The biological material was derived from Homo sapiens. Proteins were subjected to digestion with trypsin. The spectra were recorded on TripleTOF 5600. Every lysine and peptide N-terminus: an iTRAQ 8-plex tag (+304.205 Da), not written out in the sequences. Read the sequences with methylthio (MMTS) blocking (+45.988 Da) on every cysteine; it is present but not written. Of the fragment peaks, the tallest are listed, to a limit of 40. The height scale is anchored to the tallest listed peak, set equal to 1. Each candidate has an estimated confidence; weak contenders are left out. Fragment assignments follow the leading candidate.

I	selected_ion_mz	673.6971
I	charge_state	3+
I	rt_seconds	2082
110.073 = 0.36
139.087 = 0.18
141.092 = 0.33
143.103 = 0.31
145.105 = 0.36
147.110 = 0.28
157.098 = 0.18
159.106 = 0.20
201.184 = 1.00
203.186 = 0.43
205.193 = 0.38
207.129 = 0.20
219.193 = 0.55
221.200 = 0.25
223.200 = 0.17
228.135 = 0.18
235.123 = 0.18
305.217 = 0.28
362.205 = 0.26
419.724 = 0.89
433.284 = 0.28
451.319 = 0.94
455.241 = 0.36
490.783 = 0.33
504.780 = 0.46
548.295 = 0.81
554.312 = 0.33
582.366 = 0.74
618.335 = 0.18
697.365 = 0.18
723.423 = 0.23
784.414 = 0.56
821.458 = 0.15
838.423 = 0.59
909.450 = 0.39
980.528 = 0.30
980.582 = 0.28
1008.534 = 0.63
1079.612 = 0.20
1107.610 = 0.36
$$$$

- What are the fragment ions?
    451.319 y1
  582.366 y2
  784.414 y4
  723.423 b3
  362.205 b3^2
  838.423 b4
  419.724 b4^2
  455.241 b5^2
  1008.534 b6
  504.780 b6^2
  1107.610 b7
  554.312 b7^2
  618.335 b8^2
  1079.612 a7
  228.135 int(VQ)

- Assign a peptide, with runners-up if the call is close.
  RFDDAVVQSDMK
Estimated confidence: 0.99

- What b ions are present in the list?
  b3, b4, b5, b6, b7 and b8.